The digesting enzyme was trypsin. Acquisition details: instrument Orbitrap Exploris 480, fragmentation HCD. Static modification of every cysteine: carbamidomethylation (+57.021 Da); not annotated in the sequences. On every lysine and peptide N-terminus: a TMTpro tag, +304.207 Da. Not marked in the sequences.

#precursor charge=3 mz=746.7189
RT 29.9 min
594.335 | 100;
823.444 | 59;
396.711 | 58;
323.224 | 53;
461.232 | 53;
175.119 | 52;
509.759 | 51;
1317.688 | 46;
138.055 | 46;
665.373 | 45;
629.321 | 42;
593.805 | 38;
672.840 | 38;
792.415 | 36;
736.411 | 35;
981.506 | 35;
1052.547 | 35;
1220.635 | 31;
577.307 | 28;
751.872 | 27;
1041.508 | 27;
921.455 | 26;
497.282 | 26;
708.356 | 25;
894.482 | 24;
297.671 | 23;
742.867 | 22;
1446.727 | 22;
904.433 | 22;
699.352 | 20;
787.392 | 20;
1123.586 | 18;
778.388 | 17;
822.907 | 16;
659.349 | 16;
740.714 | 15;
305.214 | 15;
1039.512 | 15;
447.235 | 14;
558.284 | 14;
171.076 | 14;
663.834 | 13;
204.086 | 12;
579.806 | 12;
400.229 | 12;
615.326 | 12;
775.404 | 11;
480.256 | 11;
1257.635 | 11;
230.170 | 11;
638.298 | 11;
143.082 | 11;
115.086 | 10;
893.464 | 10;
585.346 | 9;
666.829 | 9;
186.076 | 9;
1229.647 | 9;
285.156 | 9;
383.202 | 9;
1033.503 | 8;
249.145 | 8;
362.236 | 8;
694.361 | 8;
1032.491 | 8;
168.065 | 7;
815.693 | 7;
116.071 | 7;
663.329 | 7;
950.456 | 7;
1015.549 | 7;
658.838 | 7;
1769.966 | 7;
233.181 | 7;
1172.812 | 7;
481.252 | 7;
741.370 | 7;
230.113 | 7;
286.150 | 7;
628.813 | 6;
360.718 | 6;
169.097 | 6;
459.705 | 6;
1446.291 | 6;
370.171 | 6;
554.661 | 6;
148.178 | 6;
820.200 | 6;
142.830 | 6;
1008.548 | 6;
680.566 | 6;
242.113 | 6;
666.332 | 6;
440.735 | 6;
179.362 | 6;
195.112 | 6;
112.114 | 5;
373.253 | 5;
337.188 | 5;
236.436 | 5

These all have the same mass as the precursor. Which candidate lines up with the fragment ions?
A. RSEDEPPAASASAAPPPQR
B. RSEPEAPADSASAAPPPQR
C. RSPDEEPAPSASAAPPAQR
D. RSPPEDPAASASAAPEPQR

Selected: A, RSEDEPPAASASAAPPPQR.

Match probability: 99%
Fragment ions:
175.119,y1
400.229,y3
497.282,y4
249.145,y4++
594.335,y5
297.671,y5++
665.373,y6
736.411,y7
823.444,y8
894.482,y9
981.506,y10
1052.547,y11
1123.586,y12
1220.635,y13
1317.688,y14
659.349,y14++
1446.727,y15
792.415,b4
396.711,b4++
921.455,b5
461.232,b5++
509.759,b6++
558.284,b7++
593.805,b8++
1257.635,b9
629.321,b9++
672.840,b10++
708.356,b11++
751.872,b12++
787.392,b13++
822.907,b14++
286.150,y2-NH3
383.202,y3-NH3
480.256,y4-NH3
577.307,y5-NH3
904.433,b5-NH3
663.834,b10-H2O++
699.352,b11-H2O++
742.867,b12-H2O++
778.388,b13-H2O++
893.464,a5
1229.647,a9
740.714,prec-H2O+++
115.086,internal AA-CO
143.082,internal AA
169.097,internal PA
195.112,internal PP
230.113,internal AAS
337.188,internal PPAA
305.214,cleaved tag